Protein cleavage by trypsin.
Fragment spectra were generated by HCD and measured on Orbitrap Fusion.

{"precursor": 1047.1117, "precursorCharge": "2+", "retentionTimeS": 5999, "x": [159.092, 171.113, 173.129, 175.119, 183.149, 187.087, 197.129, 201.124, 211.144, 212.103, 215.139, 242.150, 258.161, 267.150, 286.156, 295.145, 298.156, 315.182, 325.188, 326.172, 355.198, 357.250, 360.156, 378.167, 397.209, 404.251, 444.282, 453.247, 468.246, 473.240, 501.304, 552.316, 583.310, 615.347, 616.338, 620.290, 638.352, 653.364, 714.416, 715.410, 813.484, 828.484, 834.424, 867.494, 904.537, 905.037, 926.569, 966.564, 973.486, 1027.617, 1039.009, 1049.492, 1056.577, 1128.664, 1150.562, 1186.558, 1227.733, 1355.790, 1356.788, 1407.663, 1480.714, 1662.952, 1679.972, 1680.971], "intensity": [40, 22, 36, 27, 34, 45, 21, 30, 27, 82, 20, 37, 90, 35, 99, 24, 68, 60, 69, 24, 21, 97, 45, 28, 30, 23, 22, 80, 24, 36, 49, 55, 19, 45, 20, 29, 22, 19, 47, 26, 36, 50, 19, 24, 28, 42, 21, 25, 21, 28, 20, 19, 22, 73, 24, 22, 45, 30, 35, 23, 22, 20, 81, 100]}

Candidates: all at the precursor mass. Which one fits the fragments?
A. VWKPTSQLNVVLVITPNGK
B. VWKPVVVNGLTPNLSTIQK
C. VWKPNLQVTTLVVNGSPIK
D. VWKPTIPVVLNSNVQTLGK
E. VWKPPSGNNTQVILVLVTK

Option: C; peptide: VWKPNLQVTTLVVNGSPIK.

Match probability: 99%
Annotated peaks: 357.250 y3+, 444.282 y4+, 501.304 y5+, 615.347 y6+, 714.416 y7+, 813.484 y8+, 926.569 y9+, 1027.617 y10+, 1128.664 y11+, 1227.733 y12+, 1355.790 y13+, 1679.972 y16+, 904.537 y17++, 286.156 b2+, 1662.952 y16-NH3+, 258.161 a2+, 325.188 internal PNL, 355.198 internal GSPI, 453.247 internal PNLQ, 552.316 internal PNLQV, 653.364 internal PNLQVT, 159.092 immonium W, 905.037 y17++ isotope, 1356.788 y13+ isotope, 1680.971 y16+ isotope